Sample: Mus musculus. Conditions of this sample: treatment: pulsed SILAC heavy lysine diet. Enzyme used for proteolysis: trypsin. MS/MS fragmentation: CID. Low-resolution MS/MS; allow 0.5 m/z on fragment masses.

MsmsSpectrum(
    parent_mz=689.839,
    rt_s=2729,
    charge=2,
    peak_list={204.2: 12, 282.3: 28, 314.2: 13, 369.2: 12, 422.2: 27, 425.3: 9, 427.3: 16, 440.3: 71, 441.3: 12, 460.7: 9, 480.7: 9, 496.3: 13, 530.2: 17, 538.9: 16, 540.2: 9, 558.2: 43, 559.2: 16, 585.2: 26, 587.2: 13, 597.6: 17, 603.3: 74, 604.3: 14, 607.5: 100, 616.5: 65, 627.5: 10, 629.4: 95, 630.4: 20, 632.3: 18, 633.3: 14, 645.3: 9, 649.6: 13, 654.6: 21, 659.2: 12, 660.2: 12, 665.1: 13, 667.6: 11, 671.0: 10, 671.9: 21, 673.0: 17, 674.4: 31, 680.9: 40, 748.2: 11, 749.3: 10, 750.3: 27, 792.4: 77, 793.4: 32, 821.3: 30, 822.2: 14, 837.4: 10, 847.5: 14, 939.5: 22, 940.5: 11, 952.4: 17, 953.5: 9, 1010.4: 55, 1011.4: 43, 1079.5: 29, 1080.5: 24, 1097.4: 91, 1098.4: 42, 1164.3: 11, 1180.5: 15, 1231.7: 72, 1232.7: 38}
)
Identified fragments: 282.3 is y2 | 314.2 is b3 | 369.2 is y3 | 422.2 is y4-H2O | 427.3 is b4 | 440.3 is y4 | 441.3 is y4 13C | 530.2 is a5 | 540.2 is b5-H2O | 558.2 is b5 | 559.2 is b5 13C | 587.2 is y5 | 616.5 is b11^2 | 629.4 is b6 | 630.4 is b6 13C | 680.9 is precursor-H2O^2 | 750.3 is y6 | 792.4 is b7 | 793.4 is b7 13C | 821.3 is y7 | 822.2 is y7 13C | 939.5 is b8 | 940.5 is b8 13C | 952.4 is y8 | 953.5 is y8 13C | 1010.4 is b9 | 1011.4 is b9 13C | 1079.5 is b10-H2O | 1080.5 is b10-H2O 13C | 1097.4 is b10 | 1098.4 is b10 13C | 1180.5 is y10 | 1231.7 is b11 | 1232.7 is b11 13C
Suggested sequence: VVDLMAYM[+15.9949]ASK[+6.0201]E
Estimated probability: 0.99
PTMs: oxidation on M8 and a heavy SILAC label on K11; Formula: C53[13C]6H97N13O20S2; Monoisotopic mass: 1377.6616 Da; Intensity explained: 67%; Bond coverage: 10 of 11; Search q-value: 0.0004; Stretches of unproven order: none